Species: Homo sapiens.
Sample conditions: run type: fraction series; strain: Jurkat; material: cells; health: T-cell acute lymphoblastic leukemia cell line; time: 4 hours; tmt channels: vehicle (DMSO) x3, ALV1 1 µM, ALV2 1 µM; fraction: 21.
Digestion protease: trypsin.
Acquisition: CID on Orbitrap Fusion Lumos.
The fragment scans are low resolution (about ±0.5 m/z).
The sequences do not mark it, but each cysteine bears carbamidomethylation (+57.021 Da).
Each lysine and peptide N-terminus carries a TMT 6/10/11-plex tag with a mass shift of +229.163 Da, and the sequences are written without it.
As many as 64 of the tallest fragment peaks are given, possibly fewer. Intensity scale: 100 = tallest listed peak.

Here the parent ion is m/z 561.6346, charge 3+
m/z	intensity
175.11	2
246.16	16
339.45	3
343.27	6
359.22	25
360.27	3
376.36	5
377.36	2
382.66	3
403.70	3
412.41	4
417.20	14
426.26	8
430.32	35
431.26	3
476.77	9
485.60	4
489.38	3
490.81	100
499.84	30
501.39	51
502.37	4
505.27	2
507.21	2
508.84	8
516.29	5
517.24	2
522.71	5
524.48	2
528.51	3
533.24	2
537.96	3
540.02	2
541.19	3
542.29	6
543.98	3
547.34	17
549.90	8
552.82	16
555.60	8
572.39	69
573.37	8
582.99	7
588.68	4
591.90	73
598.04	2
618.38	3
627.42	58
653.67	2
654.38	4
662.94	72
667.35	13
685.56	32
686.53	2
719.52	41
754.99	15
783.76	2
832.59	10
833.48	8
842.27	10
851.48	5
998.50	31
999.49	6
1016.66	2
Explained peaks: 175.11 y1+, 246.16 y2+, 343.27 y7++, 359.22 y3+, 360.27 y3+ 13C, 430.32 y4+, 431.26 y4+ 13C, 489.38 b2-H2O+, 490.81 b6-H2O++, 499.84 b6++ or y10-H2O++, 501.39 y5+, 502.37 y5+ 13C, 508.84 y10++, 547.34 b7-H2O++, 572.39 y6+, 573.37 y6+ 13C, 591.90 b8++, 618.38 b9-H2O++, 627.42 b9++, 662.94 b10++, 667.35 b3+, 685.56 y7+, 686.53 y7+ 13C, 719.52 b11++, 754.99 b12++, 832.59 y8+, 851.48 b5+, 998.50 b6+, 999.49 b6+ 13C, 1016.66 y10+
Peptide call: YNCPSFLAAALAR
Assignment confidence: almost certain
Not ruled out: none found
Mods: only the fixed ones
Chemical formula: C73[13C]4H120N19[15N]O20S
Theoretical neutral mass: 1681.8813 Da
Mass error: +0.4 ppm
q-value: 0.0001
Source protein: Protein phosphatase 1E (PPM1E, Q8WY54)
Taxon: Homo sapiens
Precursor neutral mass: 1681.882 Da
Order taken from the database: Y1-C3, P4-S5